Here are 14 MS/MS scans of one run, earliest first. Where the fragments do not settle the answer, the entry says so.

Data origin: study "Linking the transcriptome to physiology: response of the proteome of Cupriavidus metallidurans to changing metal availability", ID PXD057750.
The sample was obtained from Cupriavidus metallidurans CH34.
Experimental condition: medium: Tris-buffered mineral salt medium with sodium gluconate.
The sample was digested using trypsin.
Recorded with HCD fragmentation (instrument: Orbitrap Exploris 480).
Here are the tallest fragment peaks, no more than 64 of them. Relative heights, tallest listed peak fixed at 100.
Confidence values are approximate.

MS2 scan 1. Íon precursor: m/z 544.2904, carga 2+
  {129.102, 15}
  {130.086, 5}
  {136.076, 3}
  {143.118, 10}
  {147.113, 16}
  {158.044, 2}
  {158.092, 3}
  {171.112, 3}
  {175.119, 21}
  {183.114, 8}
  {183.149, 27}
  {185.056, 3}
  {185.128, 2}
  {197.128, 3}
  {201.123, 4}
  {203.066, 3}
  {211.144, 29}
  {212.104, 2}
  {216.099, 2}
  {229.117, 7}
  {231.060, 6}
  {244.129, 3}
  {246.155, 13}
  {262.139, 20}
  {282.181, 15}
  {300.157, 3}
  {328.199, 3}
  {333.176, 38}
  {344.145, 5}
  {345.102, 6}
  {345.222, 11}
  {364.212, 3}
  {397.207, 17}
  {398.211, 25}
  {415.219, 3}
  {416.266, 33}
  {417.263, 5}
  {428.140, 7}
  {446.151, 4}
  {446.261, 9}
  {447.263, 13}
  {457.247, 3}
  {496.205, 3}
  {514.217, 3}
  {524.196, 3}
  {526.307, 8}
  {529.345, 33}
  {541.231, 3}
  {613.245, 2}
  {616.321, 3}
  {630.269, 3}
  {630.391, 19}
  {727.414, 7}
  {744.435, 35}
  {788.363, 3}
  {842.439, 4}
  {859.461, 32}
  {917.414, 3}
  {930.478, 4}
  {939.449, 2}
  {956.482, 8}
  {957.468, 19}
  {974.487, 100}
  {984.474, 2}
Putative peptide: IN(+0.98)DNTLAVAR
Certainty: confident
Alternative assignments: none in contention
PTMs: deamidation on N2
Error: -0.6 ppm
Order taken from the database: L6-A7
Peak labels: 143.118 [internal AV-CO]; 158.092 [y(1)-NH3]; 171.112 [internal AV]; 175.119 [y(1)]; 185.128 [internal LA]; 201.123 [a(2)]; 203.066 [internal N(+0.98)D-CO]; 216.099 [internal NT]; 229.117 [b(2)]; 231.060 [internal N(+0.98)D]; 246.155 [y(2)]; 328.199 [y(3)-NH3]; 344.145 [b(3)]; 345.102 [internal N(+0.98)DN]; 345.222 [y(3)]; 364.212 [y(7)-NH3++]; 446.151 [internal N(+0.98)DNT]; 529.345 [y(5)]; 630.391 [y(6)]; 727.414 [y(7)-NH3]; 744.435 [y(7)]; 859.461 [y(8)]; 956.482 [y(9)-H2O]; 957.468 [y(9)-NH3]; 974.487 [y(9)]

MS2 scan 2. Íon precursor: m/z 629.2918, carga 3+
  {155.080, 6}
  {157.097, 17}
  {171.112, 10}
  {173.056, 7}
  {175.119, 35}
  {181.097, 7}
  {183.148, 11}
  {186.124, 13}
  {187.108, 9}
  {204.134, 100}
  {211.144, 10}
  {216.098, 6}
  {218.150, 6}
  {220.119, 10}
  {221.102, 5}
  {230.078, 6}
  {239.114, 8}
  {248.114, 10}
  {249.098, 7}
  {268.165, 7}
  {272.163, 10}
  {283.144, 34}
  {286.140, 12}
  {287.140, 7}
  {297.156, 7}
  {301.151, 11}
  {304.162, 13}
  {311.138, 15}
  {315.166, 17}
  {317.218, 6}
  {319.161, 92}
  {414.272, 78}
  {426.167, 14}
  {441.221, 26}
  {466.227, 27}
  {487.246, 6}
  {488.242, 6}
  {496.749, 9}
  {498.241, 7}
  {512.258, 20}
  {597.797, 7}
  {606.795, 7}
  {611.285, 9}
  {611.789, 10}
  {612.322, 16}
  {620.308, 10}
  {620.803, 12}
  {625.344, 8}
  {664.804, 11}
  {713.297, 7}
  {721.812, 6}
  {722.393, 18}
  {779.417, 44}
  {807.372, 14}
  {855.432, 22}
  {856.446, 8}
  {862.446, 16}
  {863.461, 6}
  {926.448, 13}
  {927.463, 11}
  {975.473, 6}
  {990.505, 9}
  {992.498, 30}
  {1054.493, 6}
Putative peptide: VGN(+0.98)GLDDGTQM(+15.99)GPLAHER isolated at M+2
Certainty: fairly confident
Alternative assignments: none in contention
PTMs: deamidation on N3 and oxidation on M11
Order taken from the database: V1-G2, N3-L5, G8-T9
Peak labels: 157.097 [b(2)]; 175.119 [y(1)]; 230.078 [internal GN(+0.98)G]; 268.165 [internal GPL]; 286.140 [internal N(+0.98)GL]; 287.140 [y(2)-NH3]; 304.162 [y(2)]; 311.138 [b(4)-H2O]; 441.221 [y(3)]; 512.258 [y(4)]; 597.797 [y(11)-H2O++]; 606.795 [y(11)++]; 625.344 [y(5)]; 713.297 [y(13)-NH3++]; 721.812 [y(13)++]; 722.393 [y(6)]; 779.417 [y(7)]; 926.448 [y(8)]; 990.505 [y(9)-CH4SO]; 1054.493 [y(9)]

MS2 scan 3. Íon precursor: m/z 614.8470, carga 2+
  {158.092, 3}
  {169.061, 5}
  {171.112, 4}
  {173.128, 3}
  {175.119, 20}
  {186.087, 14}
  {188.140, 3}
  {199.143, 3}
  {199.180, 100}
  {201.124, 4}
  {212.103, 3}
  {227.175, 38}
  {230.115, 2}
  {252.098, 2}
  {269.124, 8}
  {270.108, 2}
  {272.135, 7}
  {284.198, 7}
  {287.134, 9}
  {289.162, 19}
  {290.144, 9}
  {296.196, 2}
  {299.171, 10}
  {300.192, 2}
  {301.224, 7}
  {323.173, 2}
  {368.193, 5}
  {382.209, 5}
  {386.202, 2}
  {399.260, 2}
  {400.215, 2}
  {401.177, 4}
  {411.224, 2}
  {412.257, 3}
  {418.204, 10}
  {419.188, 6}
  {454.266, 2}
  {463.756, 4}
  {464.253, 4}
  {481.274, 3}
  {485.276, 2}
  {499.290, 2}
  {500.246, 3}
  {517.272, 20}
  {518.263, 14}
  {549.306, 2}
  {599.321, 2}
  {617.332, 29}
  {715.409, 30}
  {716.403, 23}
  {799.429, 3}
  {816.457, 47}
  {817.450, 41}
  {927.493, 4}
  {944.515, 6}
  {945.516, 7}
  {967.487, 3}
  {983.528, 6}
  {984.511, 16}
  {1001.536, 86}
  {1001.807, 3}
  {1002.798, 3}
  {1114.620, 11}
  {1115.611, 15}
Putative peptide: ILGQTVVVENR isolated at M+1
Certainty: leaning
Alternative assignments: ILGQTVVVEN(+0.98)R (doubtful)
The extra dalton could be deamidation or an isotope peak.
Peak labels, taking the likeliest candidate: 158.092 [y(1)-NH3]; 171.112 [internal LG]; 173.128 [internal TV-CO]; 175.119 [y(1)]; 186.087 [internal GQ]; 199.143 [internal VV]; 199.180 [a(2)]; 201.124 [internal TV]; 212.103 [internal QT-H2O]; 227.175 [b(2)]; 230.115 [internal QT]; 269.124 [internal GQT-H2O]; 272.135 [y(2)-NH3]; 284.198 [b(3)]; 287.134 [internal GQT]; 289.162 [y(2)]; 299.171 [internal LGQ]; 300.192 [internal TVV]; 386.202 [internal GQTV]; 399.260 [internal TVVV]; 400.215 [y(7)-NH3++]; 401.177 [y(3)-NH3]; 412.257 [b(4)]; 418.204 [y(3)]; 463.756 [y(8)-H2O++]; 464.253 [y(8)-NH3++]; 500.246 [y(4)-NH3]; 517.272 [y(4)]; 549.306 [y(10)-NH3++]; 715.409 [y(6)]; 799.429 [y(7)-NH3]; 816.457 [y(7)]; 927.493 [y(8)-NH3]; 944.515 [y(8)]; 945.516 [y(8) 13C]; 983.528 [y(9)-H2O]; 984.511 [y(9)-NH3]; 1001.536 [y(9)]; 1114.620 [y(10)]

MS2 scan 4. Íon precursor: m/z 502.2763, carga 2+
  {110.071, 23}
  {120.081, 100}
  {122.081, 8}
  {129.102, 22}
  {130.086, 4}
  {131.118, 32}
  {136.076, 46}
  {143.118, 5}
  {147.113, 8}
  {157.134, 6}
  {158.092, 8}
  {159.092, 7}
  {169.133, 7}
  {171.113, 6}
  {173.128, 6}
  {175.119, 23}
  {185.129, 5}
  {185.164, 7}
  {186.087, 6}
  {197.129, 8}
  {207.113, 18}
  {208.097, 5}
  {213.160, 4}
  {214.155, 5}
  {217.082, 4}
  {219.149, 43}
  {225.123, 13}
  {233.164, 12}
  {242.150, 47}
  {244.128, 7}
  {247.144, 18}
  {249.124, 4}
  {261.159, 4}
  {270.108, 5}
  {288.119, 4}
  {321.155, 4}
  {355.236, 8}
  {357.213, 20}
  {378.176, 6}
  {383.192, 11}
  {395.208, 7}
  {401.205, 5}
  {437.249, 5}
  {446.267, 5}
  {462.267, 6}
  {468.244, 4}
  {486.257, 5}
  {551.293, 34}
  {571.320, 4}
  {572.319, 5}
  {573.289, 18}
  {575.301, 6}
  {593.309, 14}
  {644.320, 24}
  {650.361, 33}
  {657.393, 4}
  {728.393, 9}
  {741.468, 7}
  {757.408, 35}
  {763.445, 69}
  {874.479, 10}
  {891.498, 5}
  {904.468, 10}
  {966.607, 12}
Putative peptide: VFLASEIN(-17.03)K
Certainty: leaning
Alternative assignments: none in contention
Peak labels: 120.081 [F immonium]; 129.102 [y(1)-H2O]; 130.086 [y(1)-NH3]; 147.113 [y(1)]; 219.149 [a(2)]; 244.128 [y(2)]; 247.144 [b(2)]; 270.108 [internal ASE-H2O]; 288.119 [internal ASE]; 357.213 [y(3)]; 401.205 [internal LASE]; 468.244 [y(4)-H2O]; 486.257 [y(4)]; 573.289 [y(5)]; 644.320 [y(6)]; 757.408 [y(7)]; 904.468 [y(8)]

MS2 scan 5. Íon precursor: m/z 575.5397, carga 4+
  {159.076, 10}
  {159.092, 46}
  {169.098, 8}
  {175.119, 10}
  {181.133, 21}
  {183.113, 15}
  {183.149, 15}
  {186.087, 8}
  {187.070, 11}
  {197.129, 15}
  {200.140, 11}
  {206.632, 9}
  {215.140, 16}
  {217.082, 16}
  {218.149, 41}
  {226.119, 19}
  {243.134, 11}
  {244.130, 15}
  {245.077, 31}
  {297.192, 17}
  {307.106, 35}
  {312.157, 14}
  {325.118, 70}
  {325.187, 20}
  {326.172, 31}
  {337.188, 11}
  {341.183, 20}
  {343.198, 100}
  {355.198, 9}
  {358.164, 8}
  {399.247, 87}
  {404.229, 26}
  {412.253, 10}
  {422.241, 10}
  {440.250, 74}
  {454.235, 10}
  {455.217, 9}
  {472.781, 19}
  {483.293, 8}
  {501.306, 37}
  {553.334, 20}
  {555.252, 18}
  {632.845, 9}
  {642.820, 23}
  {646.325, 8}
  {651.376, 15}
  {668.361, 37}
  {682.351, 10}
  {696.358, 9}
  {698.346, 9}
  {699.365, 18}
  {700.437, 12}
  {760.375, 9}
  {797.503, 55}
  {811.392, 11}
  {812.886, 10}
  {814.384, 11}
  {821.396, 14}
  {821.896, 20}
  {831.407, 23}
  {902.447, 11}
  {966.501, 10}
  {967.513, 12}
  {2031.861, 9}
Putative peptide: KDVPLDE(+57.02)IEGMLAANNQWAK
Certainty: tentative
Alternative assignments: KDVPLDEIEGM(+57.02)LAANNQWAK (doubtful); KDVPLDEIE(+57.02)GMLAANNQWAK (doubtful)
The peaks do not settle the modification site.
Peak labels, taking the likeliest candidate: 159.076 [internal EG-CO]; 159.092 [W immonium]; 186.087 [internal AN]; 187.070 [internal EG]; 197.129 [internal VP]; 200.140 [y(2)-H2O]; 215.140 [internal IE-CO]; 218.149 [y(2)]; 226.119 [b(2)-H2O]; 243.134 [internal IE]; 244.130 [b(2)]; 312.157 [internal DVP]; 325.187 [b(3)-H2O]; 326.172 [b(3)-NH3]; 343.198 [b(3)]; 404.229 [y(3)]; 412.253 [a(4)]; 422.241 [b(4)-H2O]; 440.250 [b(4)]; 553.334 [b(5)]; 646.325 [y(5)]; 668.361 [b(6)]; 760.375 [y(6)]; 814.384 [y(7)-NH3]; 831.407 [y(7)]; 902.447 [y(8)]; 967.513 [b(8)]

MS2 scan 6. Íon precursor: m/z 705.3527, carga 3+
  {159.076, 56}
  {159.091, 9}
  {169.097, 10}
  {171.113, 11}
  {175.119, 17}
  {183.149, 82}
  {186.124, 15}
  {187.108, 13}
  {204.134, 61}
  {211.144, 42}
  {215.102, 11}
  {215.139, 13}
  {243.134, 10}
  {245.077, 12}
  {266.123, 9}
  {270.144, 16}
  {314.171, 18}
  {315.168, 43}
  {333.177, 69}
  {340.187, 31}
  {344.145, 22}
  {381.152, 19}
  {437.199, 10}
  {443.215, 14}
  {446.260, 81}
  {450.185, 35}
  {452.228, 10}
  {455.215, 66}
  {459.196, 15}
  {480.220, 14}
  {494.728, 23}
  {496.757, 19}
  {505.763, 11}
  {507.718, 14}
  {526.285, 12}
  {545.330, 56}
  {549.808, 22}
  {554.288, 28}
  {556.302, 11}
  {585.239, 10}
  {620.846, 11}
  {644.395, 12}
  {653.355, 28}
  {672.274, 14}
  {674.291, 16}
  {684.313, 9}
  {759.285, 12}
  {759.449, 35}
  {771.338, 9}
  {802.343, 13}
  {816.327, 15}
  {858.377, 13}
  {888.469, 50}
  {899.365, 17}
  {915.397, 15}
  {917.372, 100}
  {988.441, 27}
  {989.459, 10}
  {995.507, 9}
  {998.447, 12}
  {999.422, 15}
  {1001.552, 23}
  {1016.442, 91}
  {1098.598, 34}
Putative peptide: TGSSGFHQDVPLEDVVIEK(+57.02)
Certainty: leaning
Alternative assignments: none in contention
Peak labels: 159.076 [b(2)]; 183.149 [internal PL-CO]; 186.124 [y(1)-H2O]; 187.108 [y(1)-NH3]; 204.134 [y(1)]; 211.144 [internal PL]; 215.102 [internal DV]; 215.139 [internal LE-CO]; 243.134 [internal LE]; 245.077 [internal ED]; 266.123 [internal HQ]; 314.171 [internal DVV]; 315.168 [y(2)-H2O]; 333.177 [y(2)]; 340.187 [internal PLE]; 344.145 [internal EDV]; 381.152 [internal HQD]; 443.215 [internal EDVV]; 446.260 [y(3)]; 450.185 [b(9)-H2O++]; 455.215 [internal PLED]; 459.196 [b(9)++]; 480.220 [internal HQDV]; 545.330 [y(4)]; 549.808 [y(9)++]; 644.395 [y(5)]; 674.291 [b(7)]; 802.343 [b(8)]; 888.469 [y(7)]; 899.365 [b(9)-H2O]; 917.372 [b(9)]; 988.441 [a(10)]; 999.422 [b(10)-NH3]; 1001.552 [y(8)]; 1016.442 [b(10)]; 1098.598 [y(9)]

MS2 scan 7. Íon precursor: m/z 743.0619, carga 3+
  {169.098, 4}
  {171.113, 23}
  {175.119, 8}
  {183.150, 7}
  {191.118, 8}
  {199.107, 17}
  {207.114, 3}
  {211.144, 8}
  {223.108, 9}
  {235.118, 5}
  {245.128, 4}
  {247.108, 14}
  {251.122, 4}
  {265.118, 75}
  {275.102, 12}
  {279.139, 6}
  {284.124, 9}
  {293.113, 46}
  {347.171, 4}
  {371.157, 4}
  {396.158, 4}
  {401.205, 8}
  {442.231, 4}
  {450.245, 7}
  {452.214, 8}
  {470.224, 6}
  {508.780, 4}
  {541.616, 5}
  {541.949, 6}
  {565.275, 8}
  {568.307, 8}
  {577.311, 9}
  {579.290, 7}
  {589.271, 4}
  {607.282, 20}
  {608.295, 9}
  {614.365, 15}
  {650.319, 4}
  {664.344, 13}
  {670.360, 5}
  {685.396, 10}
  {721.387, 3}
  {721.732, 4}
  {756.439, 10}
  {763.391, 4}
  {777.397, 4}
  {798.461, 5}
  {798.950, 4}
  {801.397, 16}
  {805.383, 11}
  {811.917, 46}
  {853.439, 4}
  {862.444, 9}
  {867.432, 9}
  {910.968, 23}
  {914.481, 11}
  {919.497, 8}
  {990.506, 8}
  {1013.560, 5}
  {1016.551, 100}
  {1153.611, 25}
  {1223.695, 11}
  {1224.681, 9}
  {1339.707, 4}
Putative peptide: AFQM(+15.99)HPFKPLVLHVDFQR isolated at M+1
Certainty: fairly confident
Alternative assignments: none in contention
PTMs: oxidation on M4
Order taken from the database: A1-Q3, M4-H5, P6-K8, P9-L10, F16-Q17
Peak labels: 175.119 [y(1)]; 191.118 [a(2)]; 347.171 [b(3)]; 401.205 [y(6)++]; 450.245 [y(3)]; 565.275 [y(4)]; 664.344 [y(5)]; 798.461 [y(13)++]; 801.397 [y(6)]; 914.481 [y(7)]; 1013.560 [y(8)]; 1223.695 [y(10)]

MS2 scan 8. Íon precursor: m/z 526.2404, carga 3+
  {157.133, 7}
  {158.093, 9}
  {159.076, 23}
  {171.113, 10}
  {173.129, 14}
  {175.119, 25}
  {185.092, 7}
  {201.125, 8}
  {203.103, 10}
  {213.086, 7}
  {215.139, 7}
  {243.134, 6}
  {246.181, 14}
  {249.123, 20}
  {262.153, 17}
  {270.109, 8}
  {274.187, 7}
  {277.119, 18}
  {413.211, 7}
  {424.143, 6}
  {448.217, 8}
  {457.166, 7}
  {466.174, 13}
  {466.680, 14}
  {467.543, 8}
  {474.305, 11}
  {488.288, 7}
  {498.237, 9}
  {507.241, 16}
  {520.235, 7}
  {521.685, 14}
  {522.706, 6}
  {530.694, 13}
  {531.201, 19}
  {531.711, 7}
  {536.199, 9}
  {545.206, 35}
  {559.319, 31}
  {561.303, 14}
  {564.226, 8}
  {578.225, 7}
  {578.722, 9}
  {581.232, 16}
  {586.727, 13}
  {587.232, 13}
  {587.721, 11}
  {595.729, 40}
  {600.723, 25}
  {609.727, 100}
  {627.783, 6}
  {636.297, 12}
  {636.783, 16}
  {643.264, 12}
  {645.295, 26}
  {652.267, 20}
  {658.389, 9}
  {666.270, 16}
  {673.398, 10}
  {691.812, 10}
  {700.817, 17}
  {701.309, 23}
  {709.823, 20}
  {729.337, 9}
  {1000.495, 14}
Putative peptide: unknown

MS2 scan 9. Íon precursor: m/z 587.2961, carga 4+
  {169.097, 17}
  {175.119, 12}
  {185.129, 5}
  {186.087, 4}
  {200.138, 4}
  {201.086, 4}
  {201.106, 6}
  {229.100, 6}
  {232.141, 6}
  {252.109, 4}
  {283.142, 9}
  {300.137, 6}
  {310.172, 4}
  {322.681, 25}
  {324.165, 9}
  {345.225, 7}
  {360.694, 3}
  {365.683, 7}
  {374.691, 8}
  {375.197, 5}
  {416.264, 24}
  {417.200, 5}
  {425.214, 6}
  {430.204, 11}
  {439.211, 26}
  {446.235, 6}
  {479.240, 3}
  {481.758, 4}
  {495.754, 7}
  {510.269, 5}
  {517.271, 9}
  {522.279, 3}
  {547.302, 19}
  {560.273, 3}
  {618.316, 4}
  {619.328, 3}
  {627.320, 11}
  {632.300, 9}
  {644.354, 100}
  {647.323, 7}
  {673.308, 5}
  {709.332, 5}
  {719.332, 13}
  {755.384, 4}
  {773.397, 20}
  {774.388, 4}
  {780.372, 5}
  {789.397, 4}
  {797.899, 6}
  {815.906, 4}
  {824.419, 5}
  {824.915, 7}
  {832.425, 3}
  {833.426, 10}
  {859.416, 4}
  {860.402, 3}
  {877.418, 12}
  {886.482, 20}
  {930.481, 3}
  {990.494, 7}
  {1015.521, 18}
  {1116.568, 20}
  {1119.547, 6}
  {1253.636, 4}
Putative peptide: MNKGELVSAIAAEAELSN(+0.98)AAAER
Certainty: fairly confident
Alternative assignments: none in contention
PTMs: deamidation on N18
Error: +0.9 ppm
Order taken from the database: M1-A9, A11-E15, A21-E22
Peak labels: 175.119 [y(1)]; 375.197 [y(3)]; 446.235 [y(4)]; 517.271 [y(5)]; 522.279 [b(10)++]; 632.300 [y(6)]; 719.332 [y(7)]; 755.384 [b(7)-NH3]; 832.425 [y(8)]; 930.481 [b(9)]

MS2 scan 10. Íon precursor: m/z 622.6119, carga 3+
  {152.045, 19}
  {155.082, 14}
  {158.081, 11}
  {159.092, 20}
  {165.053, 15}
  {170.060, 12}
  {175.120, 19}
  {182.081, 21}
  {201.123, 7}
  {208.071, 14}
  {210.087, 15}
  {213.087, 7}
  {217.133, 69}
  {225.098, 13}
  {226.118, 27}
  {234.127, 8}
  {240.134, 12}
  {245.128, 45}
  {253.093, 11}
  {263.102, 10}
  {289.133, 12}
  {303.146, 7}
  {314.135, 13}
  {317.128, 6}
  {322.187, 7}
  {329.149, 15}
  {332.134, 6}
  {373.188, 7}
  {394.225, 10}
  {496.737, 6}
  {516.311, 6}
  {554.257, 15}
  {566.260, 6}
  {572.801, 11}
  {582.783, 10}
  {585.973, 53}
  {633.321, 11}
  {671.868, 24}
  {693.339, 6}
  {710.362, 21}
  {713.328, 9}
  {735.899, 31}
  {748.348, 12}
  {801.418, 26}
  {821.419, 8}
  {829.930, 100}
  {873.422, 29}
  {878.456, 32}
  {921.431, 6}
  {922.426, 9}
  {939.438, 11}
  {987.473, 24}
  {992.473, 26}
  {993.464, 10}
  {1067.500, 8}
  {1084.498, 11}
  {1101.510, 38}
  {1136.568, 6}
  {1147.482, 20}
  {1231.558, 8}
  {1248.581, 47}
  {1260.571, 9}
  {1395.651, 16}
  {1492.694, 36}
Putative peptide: WFGNTLAD(-18.01)EHFDEFR
Certainty: doubtful
Alternative assignments: WFGNTLADE(-18.01)HFDEFR (doubtful)
The peaks do not settle the modification site.
Peak labels, taking the likeliest candidate: 159.092 [W immonium]; 175.120 [y(1)]; 226.118 [y(3)++]; 322.187 [y(2)]; 566.260 [y(4)]; 713.328 [y(5)]; 1147.482 [y(9)]; 1260.571 [y(10)]

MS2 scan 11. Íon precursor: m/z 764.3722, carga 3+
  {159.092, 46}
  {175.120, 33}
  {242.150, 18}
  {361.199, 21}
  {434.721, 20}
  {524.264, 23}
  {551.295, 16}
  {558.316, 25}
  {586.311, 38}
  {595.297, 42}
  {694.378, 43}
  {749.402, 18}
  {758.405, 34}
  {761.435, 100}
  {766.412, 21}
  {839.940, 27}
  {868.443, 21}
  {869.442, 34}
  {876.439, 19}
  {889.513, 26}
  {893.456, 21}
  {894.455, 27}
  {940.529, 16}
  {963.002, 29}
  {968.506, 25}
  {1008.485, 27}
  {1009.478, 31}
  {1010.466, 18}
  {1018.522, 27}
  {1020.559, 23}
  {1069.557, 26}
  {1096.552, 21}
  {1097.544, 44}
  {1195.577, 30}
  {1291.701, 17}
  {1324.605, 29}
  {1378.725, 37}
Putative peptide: NRPFAPQGVEWDQ(+0.98)AVAYWR
Certainty: fairly confident
Alternative assignments: NRPFAPQ(+0.98)GVEWDQAVAYWR (doubtful)
The peaks do not settle the modification site.
PTMs: deamidation on Q13
Error: +1.2 ppm
Order taken from the database: N1-A5, P6-G8, Q13-A14
Peak labels, taking the likeliest candidate: 159.092 [W immonium]; 175.120 [y(1)]; 242.150 [internal AVA]; 361.199 [y(2)]; 434.721 [b(8)++]; 524.264 [y(3)]; 558.316 [a(5)]; 586.311 [b(5)]; 595.297 [y(4)]; 694.378 [y(5)]; 868.443 [b(8)]; 894.455 [y(7)]; 1009.478 [y(8)]; 1096.552 [b(10)]; 1195.577 [y(9)]; 1324.605 [y(10)]

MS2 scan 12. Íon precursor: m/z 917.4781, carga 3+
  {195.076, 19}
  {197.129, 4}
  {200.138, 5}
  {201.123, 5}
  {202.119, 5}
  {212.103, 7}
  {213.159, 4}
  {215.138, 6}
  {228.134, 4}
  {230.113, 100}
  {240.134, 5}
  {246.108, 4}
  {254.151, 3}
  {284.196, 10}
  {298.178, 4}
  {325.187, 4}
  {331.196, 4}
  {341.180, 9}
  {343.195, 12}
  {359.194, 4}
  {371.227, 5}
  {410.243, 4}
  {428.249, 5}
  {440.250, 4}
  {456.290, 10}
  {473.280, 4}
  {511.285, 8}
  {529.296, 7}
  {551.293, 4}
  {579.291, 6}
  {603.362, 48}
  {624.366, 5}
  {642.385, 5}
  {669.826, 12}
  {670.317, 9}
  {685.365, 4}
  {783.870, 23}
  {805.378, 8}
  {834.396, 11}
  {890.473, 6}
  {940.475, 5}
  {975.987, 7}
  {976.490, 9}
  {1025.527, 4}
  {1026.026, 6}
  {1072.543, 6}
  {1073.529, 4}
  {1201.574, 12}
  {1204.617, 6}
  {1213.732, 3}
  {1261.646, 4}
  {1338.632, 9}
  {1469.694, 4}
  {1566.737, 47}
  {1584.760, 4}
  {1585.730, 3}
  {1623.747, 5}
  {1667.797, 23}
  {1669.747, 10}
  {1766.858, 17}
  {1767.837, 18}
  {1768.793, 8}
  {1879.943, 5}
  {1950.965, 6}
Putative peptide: TQITGSIVAIVTPMHEDGSLD(-18.01)FPALR
Certainty: tentative
Alternative assignments: TQITGSIVAIVTPMHED(-18.01)GSLDFPALR (doubtful); TQITGSIVAIVTPMHEDGS(-18.01)LDFPALR (doubtful)
The peaks do not settle the modification site.
Peak labels, taking the likeliest candidate: 197.129 [internal IT-H2O]; 201.123 [internal SI]; 202.119 [a(2)]; 212.103 [b(2)-H2O]; 213.159 [internal IV]; 215.138 [internal IT]; 230.113 [b(2)]; 246.108 [internal TGS]; 284.196 [internal IVA]; 298.178 [internal VTP]; 325.187 [b(3)-H2O]; 343.195 [b(3)]; 359.194 [internal ITGS]; 371.227 [internal SIVA]; 456.290 [y(4)]; 603.362 [y(5)]; 669.826 [y(12)++]; 783.870 [y(14)++]; 834.396 [y(15)++]; 940.475 [y(17)++]; 975.987 [y(18)++]; 976.490 [y(18)++ 13C]; 1025.527 [y(19)++]; 1026.026 [b(20)++]; 1072.543 [y(10)]; 1201.574 [y(11)]; 1204.617 [y(23)++]; 1338.632 [y(12)]; 1469.694 [y(13)]; 1566.737 [y(14)]; 1667.797 [y(15)]; 1766.858 [y(16)]; 1879.943 [y(17)]; 1950.965 [y(18)]

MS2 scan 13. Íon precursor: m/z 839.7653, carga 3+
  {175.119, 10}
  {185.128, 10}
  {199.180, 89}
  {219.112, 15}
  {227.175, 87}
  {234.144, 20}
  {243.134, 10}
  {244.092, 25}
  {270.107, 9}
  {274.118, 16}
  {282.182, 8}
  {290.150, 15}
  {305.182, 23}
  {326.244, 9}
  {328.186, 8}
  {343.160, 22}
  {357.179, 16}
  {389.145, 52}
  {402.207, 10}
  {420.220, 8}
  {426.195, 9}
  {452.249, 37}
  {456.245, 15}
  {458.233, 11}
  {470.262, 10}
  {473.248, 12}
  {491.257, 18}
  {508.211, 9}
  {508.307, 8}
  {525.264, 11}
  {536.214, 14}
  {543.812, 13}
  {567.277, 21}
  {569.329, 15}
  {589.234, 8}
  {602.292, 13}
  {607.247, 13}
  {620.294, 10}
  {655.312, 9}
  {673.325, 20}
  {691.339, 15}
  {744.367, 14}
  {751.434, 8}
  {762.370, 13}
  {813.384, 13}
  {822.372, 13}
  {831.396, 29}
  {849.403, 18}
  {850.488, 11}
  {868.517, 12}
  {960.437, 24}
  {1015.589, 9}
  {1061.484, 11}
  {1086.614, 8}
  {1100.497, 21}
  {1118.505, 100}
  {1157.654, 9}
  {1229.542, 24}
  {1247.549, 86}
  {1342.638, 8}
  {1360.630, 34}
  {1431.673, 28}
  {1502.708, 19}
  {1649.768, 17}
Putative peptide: no confident match

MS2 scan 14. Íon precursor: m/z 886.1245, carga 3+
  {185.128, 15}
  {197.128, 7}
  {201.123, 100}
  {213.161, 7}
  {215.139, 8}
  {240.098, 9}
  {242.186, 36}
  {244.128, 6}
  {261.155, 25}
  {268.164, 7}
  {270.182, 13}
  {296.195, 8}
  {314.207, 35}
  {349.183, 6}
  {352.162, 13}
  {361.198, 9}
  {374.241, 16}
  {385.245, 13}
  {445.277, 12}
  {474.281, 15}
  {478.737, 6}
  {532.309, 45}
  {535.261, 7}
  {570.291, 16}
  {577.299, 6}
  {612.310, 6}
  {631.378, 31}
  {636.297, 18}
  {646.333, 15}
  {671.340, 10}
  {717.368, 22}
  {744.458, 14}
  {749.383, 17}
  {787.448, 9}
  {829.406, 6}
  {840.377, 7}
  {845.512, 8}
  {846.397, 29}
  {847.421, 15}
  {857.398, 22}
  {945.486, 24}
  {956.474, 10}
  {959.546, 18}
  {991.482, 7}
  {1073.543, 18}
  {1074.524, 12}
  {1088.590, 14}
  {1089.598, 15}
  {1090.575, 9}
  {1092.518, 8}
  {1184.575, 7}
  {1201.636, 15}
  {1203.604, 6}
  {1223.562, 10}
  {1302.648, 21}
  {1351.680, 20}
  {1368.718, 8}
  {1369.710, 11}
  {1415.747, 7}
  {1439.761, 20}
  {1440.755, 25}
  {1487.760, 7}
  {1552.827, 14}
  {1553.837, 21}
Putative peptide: (+57.02)-IVDNATGEVLTALTQQVEAGDIWR
Certainty: tentative
Alternative assignments: IVD(+57.02)NATGEVLTALTQQVEAGDIWR (doubtful)
The peaks do not settle the modification site.
Peak labels, taking the likeliest candidate: 242.186 [a(2)]; 270.182 [b(2)]; 296.195 [internal VLT-H2O]; 314.207 [internal VLT]; 361.198 [y(2)]; 385.245 [internal VLTA]; 474.281 [y(3)]; 570.291 [b(5)]; 646.333 [y(5)]; 671.340 [b(6)]; 717.368 [y(6)]; 829.406 [a(8)]; 840.377 [b(8)-NH3]; 846.397 [y(7)]; 857.398 [b(8)]; 945.486 [y(8)]; 956.474 [b(9)]; 1073.543 [y(9)]; 1184.575 [y(10)-NH3]; 1302.648 [y(11)]; 1415.747 [y(12)]